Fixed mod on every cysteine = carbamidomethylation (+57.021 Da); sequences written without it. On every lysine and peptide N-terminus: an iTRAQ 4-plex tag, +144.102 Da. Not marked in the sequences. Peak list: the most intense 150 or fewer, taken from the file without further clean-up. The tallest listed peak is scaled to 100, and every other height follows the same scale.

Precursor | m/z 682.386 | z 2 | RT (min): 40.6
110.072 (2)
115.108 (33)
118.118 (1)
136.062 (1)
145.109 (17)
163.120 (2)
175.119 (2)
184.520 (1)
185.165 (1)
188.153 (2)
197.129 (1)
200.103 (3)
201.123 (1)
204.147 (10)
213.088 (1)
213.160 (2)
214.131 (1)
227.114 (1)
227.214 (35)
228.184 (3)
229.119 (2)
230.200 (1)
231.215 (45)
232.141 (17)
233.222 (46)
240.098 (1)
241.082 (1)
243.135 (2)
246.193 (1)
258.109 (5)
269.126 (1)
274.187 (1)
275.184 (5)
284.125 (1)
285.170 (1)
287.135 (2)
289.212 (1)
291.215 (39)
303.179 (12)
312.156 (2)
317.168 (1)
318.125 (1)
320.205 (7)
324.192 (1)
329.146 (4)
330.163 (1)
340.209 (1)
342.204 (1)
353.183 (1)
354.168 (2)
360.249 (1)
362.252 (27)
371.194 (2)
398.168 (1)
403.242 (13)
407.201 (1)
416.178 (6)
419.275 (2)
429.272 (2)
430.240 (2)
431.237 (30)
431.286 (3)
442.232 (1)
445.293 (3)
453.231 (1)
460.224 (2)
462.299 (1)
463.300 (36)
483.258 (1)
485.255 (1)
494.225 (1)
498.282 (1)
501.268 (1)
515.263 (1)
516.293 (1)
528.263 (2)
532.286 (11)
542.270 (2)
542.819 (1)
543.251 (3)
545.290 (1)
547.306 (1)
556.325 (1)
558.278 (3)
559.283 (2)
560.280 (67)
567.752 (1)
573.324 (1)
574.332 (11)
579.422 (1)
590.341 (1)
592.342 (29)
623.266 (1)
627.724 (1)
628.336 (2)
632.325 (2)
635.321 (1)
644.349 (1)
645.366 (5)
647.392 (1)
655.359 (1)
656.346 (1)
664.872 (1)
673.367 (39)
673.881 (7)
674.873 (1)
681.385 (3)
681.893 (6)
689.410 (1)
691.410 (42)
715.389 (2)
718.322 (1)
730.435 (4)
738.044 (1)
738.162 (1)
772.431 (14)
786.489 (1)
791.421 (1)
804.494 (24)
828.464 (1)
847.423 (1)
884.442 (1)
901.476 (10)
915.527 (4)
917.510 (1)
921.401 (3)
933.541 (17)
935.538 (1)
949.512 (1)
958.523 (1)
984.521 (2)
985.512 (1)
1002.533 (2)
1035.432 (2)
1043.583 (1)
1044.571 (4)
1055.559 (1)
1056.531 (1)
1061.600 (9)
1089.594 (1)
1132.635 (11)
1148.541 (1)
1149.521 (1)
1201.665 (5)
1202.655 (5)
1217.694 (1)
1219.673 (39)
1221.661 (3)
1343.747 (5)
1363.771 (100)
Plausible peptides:
#1 SAQEIVETAK (99%)
Mods: only the fixed ones | Chemical formula: C53[13C]6H102N14[15N]2O20 | Intensity explained: 69% | Bonds covered: 9 of 9 | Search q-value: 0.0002 | Precursor neutral mass: 1362.757 Da
Matched peaks: 115.108 -> reporter | 145.109 -> intact tag | 185.165 -> int. IV-CO | 200.103 -> int. AQ | 201.123 -> int. VE-CO | 204.147 -> a1 | 213.160 -> int. IV | 229.119 -> int. VE | 232.141 -> b1 | 240.098 -> int. QE-H2O | 243.135 -> int. EI | 258.109 -> int. QE | 274.187 -> y1-NH3 | 275.184 -> a2 | 285.170 -> b2-H2O | 291.215 -> y1 | 303.179 -> b2 | 312.156 -> int. VET-H2O | 324.192 -> int. EIV-H2O | 329.146 -> int. AQE | 330.163 -> int. VET | 342.204 -> int. EIV | 353.183 -> int. QEI-H2O | 362.252 -> y2 | 371.194 -> int. QEI | 403.242 -> a3 | 431.237 -> b3 | 442.232 -> int. AQEI | 445.293 -> y3-H2O | 463.300 -> y3 | 532.286 -> a4 | 542.270 -> b4-H2O | 543.251 -> b4-NH3 | 560.280 -> b4 | 574.332 -> y4-H2O | 592.342 -> y4 | 645.366 -> a5 | 655.359 -> b5-H2O | 673.367 -> b5 | 691.410 -> y5 | 772.431 -> b6 | 786.489 -> y6-H2O | 804.494 -> y6 | 884.442 -> b7-NH3 | 901.476 -> b7 | 915.527 -> y7-H2O | 933.541 -> y7 | 984.521 -> b8-H2O | 1043.583 -> y8-H2O | 1044.571 -> y8-NH3 | 1055.559 -> b9-H2O | 1056.531 -> b9-NH3 | 1061.600 -> y8 | 1132.635 -> y9 | 1363.771 -> p

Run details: Origin (species): Neisseria gonorrhoeae. Sample details: material: cells; medium: GC agar; time: 20 h growth; extract: whole-cell lysate, tryptic peptides; itraq channels: reference strain ATCC 49226 (114) and three cephalosporin-resistant clinical isolates (115, 116, 117). The peptides come from proteins digested with trypsin. For these measurements the instrument was Q Exactive.